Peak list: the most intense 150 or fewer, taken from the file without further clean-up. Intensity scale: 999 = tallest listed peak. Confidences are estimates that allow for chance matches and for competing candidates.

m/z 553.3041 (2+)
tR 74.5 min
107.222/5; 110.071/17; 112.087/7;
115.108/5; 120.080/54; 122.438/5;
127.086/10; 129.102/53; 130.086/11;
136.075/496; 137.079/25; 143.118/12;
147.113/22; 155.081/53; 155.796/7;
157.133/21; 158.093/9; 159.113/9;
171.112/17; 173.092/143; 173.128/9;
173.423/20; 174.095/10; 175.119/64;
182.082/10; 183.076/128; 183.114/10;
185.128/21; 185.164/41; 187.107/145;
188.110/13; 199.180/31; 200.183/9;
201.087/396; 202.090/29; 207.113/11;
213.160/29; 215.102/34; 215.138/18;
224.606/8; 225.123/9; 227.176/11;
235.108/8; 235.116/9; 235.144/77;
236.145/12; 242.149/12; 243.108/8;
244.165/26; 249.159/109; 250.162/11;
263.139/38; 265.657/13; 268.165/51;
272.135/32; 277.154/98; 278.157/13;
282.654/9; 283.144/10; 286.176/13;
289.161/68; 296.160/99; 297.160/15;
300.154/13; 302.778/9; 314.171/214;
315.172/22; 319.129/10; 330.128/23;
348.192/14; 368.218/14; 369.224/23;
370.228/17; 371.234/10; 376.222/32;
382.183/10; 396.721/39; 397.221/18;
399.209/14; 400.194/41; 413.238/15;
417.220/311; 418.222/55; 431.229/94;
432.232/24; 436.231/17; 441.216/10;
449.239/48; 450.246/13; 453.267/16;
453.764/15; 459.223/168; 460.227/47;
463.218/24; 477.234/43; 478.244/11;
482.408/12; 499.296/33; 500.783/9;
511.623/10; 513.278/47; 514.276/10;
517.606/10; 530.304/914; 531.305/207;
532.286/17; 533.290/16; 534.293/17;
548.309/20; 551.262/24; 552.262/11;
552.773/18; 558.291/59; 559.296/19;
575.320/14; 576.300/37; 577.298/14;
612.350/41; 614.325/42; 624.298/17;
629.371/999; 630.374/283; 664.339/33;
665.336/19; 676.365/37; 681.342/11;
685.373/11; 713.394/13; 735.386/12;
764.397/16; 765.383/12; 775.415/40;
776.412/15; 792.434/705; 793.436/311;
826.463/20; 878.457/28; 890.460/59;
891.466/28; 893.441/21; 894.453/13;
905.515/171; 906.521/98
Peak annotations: y1 at 175.12 | y2 at 289.16 | y3 at 417.22 | y4 at 530.30 | y4(2+) at 265.66 | y5 at 629.37 | y6 at 792.43 | y6(2+) at 396.72 | y7 at 905.52 | y7(2+) at 453.27 | b2 at 201.09 | b3 at 314.17 | b4 at 477.23 | b5 at 576.30 | y1-17 at 158.09 | y2-17 at 272.14 | y3-18 at 399.21 | y3-17 at 400.19 | y4-17 at 513.28 | y5-17 at 612.35 | y6-17 at 775.42 | b2-18 at 183.08 | b3-18 at 296.16 | b4-18 at 459.22 | b5-18 at 558.29 | a2 at 173.09 | a3 at 286.18 | a4 at 449.24 | a5 at 548.31 | AL-28 internal at 157.13 | AL internal at 185.13 | VI-28 internal at 185.16 | VI internal at 213.16 | YV-28 internal at 235.14 | IQ internal at 242.15 | QN internal at 243.11 | LY-28 internal at 249.16 | YV internal at 263.14 | LY internal at 277.15 | ALY internal at 348.19 | LYV internal at 376.22 | R-17 immonium at 112.09 | Y immonium at 136.08 | Y immonium isotope at 137.08 | a2 isotope at 174.10 | b2 isotope at 202.09 | YV-28 internal isotope at 236.15 | LY-28 internal isotope at 250.16 | LY internal isotope at 278.16 | b3 isotope at 315.17 | y6(2+) isotope at 397.22 | y3 isotope at 418.22 | a4 isotope at 450.25 | b4-18 isotope at 460.23 | y4-17 isotope at 514.28 | y4 isotope at 531.31 | b5-18 isotope at 559.30 | b5 isotope at 577.30 | y5 isotope at 630.37 | y6-17 isotope at 776.41 | y6 isotope at 793.44 | y7 isotope at 906.52
Leading candidate: EALYVIQNR
ID confidence: 0.99
Alternative assignments: none
Mods: none
Chemical formula: C49H80N14O15
Calculated mass: 1104.5928 Da
Precursor neutral mass: 1104.594 Da
Order not fixed by the main ion series: E1-A2

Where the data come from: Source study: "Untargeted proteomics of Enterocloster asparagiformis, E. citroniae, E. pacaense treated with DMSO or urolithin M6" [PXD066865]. Recorded for this sample: material: cell lysate; treatment: vehicle (DMSO); time: 4 h. Digested with trypsin. Acquired on Orbitrap Fusion.